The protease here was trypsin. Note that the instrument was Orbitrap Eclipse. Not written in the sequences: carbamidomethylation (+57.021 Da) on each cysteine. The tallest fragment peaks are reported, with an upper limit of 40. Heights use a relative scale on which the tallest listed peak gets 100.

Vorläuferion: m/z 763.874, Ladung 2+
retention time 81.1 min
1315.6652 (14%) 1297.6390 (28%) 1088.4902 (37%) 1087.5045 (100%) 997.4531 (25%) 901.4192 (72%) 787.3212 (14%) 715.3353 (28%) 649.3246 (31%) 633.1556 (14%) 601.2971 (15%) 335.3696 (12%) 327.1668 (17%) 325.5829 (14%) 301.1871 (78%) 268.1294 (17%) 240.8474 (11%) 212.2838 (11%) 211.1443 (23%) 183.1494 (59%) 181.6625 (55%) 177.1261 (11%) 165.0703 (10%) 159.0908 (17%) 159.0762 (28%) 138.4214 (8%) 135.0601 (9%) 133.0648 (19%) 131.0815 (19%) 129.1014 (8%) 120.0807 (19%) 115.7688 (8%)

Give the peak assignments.
301.1871 = y(3) +PGK, 601.2971 = y(6) +GQD, 715.3353 = y(7) +N, 901.4192 = y(8) +W, 1087.5045 = y(9) +W, 1297.6390 = y(11) +PI, 649.3246 = y(11)²⁺, 159.0762 = b(2) +SA, 327.1668 = b(4) +AP, 129.1014 = y(1)-H2O, 131.0815 = a(2), 183.1494 = int(PI-CO), 211.1443 = int(PI), 159.0908 = imm. W

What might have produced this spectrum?
SAAPIWWNGQDPGK
Est. probability: 99%

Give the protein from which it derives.
Steroid C26-monooxygenase (cyp125, P9WPP1), residues 48 to 61.

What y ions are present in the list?
y3, y6, y7, y8, y9 and y11.

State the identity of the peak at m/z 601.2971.
m/z 601.2971 represents y(6), namely the last 6 residues (GQDPGK), charge 1+.